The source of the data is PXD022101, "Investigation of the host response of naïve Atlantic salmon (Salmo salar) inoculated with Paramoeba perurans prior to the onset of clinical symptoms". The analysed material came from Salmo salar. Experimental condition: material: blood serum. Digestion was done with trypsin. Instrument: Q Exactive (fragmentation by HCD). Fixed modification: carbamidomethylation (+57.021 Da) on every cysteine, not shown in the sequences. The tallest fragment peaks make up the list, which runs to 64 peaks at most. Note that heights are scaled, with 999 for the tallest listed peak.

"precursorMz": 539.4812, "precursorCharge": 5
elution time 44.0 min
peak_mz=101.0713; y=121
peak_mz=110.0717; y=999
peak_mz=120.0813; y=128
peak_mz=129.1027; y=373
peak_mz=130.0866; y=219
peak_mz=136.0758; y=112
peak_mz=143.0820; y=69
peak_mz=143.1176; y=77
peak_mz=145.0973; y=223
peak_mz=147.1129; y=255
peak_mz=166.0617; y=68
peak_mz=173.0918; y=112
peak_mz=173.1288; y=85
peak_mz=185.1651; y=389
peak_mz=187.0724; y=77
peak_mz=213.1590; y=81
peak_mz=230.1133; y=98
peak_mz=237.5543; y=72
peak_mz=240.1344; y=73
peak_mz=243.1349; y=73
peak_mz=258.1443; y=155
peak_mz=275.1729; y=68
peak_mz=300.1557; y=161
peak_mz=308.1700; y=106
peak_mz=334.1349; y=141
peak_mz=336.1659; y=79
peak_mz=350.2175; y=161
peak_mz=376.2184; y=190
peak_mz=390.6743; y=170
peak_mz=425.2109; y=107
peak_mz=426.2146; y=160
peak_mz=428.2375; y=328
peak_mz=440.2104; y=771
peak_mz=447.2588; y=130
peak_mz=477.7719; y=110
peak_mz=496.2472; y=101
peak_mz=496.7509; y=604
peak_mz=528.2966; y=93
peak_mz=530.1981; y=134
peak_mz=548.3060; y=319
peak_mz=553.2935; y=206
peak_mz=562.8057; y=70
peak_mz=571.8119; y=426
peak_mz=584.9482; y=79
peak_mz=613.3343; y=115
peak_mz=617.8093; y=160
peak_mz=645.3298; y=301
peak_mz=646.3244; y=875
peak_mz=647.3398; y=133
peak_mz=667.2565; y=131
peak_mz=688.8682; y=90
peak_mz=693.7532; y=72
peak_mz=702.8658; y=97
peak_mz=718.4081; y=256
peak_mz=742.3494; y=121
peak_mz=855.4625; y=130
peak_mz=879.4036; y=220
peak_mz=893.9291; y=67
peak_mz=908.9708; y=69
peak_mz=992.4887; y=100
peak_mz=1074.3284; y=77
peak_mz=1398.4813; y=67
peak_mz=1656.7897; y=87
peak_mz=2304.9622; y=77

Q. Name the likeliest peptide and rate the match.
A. VIHDNYHIIEGLM[Oxidation]STVHAVTATQK - 0.99

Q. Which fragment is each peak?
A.
Q immonium 101.0713
H immonium 110.0717
y1-H2O 129.1027
y1-NH3 130.0866
Y immonium 136.0758
TA-CO internal 145.0973
y1 147.1129
TA internal 173.0918
a2 185.1651
EG internal 187.0724
b2 213.1590
TQ internal 230.1133
IE internal 243.1349
y2-NH3 258.1443
y2 275.1729
IEG internal 300.1557
VHA internal 308.1700
b3 350.2175
y3 376.2184
STVH internal 425.2109
y8++ 428.2375
b7++ 440.2104
y4 447.2588
y9++ 477.7719
b8++ 496.7509
y10++ 528.2966
HDNY internal 530.1981
y5 548.3060
b9++ 553.2935
y11-H2O++ 562.8057
y11++ 571.8119
y12-CH4SO++ 613.3343
b10++ 617.8093
y12++ 645.3298
b11++ 646.3244
b12++ 702.8658
y7 718.4081
b6 742.3494
y8 855.4625
b7 879.4036
b8 992.4887